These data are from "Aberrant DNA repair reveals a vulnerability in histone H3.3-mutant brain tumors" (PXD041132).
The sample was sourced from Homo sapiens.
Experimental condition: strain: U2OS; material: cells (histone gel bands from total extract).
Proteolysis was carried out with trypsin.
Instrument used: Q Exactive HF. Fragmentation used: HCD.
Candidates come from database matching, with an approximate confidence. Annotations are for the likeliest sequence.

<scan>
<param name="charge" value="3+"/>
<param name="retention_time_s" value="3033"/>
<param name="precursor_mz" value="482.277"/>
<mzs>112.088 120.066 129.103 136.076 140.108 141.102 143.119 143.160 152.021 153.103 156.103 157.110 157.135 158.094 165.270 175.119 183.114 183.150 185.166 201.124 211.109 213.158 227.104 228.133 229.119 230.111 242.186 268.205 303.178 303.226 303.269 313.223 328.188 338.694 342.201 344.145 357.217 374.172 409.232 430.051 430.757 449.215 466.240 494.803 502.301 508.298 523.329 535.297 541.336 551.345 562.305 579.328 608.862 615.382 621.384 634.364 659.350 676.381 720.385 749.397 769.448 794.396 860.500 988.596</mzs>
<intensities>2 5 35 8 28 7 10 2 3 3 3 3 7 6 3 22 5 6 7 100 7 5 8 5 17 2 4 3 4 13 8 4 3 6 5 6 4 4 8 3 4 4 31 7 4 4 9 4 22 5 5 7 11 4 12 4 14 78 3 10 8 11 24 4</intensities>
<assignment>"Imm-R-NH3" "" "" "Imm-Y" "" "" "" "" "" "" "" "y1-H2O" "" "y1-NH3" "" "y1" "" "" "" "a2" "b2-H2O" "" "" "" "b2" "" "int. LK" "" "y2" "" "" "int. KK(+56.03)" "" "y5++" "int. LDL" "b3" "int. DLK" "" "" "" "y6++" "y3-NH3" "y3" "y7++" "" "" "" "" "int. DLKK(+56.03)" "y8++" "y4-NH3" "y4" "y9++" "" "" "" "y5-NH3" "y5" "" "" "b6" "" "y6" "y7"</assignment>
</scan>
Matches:
* DLDLKK(+56.03)PIYQR [0.90]
Molecular formula: C66H109N17O19 | Calculated mass: 1443.8086 Da | Matched intensity: 63% | Bond coverage: 9 of 10 | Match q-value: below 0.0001 | Protein match: S-adenosylmethionine synthase isoform type-2 (MAT2A, P31153) | Residues: 363-373